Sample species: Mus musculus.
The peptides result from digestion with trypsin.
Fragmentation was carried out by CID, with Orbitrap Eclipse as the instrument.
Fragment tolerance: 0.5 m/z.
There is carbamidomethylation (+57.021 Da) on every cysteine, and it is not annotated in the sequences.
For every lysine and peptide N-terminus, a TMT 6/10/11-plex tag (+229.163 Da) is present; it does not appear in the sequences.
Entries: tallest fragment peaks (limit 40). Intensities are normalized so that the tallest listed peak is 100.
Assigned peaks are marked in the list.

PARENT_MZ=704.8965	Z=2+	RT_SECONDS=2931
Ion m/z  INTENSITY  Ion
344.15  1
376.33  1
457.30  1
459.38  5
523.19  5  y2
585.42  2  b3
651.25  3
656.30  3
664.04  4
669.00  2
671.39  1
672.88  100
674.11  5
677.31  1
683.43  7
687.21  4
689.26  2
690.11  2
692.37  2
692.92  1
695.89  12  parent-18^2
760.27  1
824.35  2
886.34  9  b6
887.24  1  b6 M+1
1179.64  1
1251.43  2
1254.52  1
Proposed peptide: NLQSVDM(ox)K
Estimated probability: 0.90
Lower-ranked matches: NLQFEDGK, 0.05
PTMs: oxidation on M7
Precursor mass error: -0.9 ppm
Backbone bonds with an ion: 2 of 7
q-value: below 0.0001
Order not shown by the fragments: N1-Q3, S4-D6, M7-K8